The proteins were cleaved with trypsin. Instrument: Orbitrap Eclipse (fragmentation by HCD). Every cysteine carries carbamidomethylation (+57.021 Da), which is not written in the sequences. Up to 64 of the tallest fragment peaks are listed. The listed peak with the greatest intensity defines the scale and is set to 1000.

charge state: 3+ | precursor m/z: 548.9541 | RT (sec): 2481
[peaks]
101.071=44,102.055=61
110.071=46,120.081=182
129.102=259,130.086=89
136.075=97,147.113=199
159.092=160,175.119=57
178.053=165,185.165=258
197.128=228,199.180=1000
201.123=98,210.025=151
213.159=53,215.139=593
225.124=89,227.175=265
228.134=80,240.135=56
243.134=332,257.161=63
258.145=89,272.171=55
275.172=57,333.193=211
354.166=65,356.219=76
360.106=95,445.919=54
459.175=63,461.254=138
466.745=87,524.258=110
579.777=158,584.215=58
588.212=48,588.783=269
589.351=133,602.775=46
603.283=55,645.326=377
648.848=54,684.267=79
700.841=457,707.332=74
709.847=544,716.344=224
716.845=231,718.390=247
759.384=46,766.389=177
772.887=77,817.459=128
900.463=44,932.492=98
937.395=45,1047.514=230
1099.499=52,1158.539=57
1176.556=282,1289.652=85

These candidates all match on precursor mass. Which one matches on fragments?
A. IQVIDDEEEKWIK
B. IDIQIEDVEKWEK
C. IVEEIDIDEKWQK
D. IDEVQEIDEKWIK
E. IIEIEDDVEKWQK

IIEIEDDVEKWQK, listed as E. The b and y ions that match come to 2 for A, 2 for B, 8 for C, 2 for D and 18 for E.

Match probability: 0.99
Annotated peaks:
* 147.113 = y1
* 275.172 = y2
* 461.254 = y3
* 589.351 = y4
* 718.390 = y5
* 817.459 = y6
* 932.492 = y7
* 466.745 = y7++
* 1047.514 = y8
* 524.258 = y8++
* 1176.556 = y9
* 588.783 = y9++
* 1289.652 = y10
* 645.326 = y10++
* 709.847 = y11++
* 766.389 = y12++
* 227.175 = b2
* 356.219 = b3
* 129.102 = y1-H2O
* 130.086 = y1-NH3
* 257.161 = y2-H2O
* 258.145 = y2-NH3
* 1158.539 = y9-H2O
* 579.777 = y9-H2O++
* 700.841 = y11-H2O++
* 199.180 = a2
* 215.139 = int. IE-CO
* 225.124 = int. IE-H2O
* 243.134 = int. IE
* 360.106 = int. EDD
* 459.175 = int. EDDV
* 101.071 = Q immonium
* 102.055 = E immonium
* 159.092 = W immonium